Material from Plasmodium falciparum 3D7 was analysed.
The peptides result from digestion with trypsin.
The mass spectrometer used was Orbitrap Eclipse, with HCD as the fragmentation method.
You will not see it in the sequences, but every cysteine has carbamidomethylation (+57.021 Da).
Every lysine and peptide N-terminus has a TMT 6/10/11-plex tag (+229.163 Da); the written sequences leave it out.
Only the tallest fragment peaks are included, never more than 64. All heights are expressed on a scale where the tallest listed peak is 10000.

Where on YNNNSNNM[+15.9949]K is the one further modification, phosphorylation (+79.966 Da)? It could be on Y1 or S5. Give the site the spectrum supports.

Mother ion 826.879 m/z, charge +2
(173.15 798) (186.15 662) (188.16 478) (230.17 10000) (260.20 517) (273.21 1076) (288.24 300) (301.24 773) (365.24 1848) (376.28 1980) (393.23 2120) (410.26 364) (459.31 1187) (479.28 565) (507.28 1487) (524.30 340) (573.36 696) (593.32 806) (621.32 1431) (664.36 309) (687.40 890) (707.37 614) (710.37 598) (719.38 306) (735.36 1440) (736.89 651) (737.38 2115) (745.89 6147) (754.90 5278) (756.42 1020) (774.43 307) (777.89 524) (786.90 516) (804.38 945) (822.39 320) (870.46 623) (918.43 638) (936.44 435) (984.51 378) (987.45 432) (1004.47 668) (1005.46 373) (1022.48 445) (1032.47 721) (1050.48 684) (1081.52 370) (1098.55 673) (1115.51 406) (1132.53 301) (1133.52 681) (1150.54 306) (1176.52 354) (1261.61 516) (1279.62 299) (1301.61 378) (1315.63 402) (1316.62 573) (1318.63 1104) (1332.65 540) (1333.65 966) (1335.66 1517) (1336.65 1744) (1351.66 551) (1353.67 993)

The fragment evidence, b1 at 393.23, b2 at 507.28 and b4 at 735.36, agrees with S5 but not with Y1. Assigned site S5: YNNNS[+79.9663]NNM[+15.9949]K.

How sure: firm
Peaks accounted for: 230.17: whole tag; 365.24: a1; 376.28: y1; 393.23: b1; 459.31: y2-CH4SO; 479.28: a2; 507.28: b2; 573.36: y3-CH4SO; 593.32: a3; 621.32: b3; 687.40: y4-CH4SO; 707.37: a4; 735.36: b4; 777.89: precursor-H3PO4++; 804.38: b5-H3PO4; 918.43: b6-H3PO4; 1032.47: b7-H3PO4